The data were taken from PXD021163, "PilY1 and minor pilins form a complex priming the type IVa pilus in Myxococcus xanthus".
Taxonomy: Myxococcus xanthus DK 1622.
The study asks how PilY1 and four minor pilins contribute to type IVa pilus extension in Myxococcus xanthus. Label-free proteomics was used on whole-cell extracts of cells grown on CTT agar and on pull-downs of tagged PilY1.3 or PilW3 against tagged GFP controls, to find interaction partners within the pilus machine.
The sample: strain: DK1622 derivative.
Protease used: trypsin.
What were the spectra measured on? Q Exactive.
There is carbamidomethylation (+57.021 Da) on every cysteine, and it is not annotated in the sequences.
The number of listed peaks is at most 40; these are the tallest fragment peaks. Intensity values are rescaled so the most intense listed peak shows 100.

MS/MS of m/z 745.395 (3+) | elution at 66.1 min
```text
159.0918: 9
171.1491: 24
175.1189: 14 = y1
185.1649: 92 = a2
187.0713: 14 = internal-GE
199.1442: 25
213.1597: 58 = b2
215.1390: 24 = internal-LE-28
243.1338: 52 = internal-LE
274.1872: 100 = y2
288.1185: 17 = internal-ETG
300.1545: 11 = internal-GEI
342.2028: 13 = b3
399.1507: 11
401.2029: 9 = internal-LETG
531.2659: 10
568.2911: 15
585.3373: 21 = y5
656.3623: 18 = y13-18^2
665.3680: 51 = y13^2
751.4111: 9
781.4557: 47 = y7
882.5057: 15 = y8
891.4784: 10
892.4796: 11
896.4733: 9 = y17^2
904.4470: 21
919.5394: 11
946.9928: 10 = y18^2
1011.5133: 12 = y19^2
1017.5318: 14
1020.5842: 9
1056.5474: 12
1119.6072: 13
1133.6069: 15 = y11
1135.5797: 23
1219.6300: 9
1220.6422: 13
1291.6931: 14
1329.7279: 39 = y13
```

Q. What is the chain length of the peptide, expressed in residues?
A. Its length is 21 residues.

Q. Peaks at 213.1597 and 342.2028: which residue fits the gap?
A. Gap 129.0431: glutamate (E), residue mass 129.0426.

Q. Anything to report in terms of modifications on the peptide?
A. None to report.

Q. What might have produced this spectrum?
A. VLETGEIYPVGGHTPVPVDVR
P(correct): 90%

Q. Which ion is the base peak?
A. The m/z 274.1872 peak is y2, meaning the last 2 residues (VR), charge 1+.

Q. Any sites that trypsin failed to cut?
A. None present.

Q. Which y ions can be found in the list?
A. y1, y2, y5, y7, y8, y11, y13, y17, y18 and y19.

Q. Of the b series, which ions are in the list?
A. b2 and b3.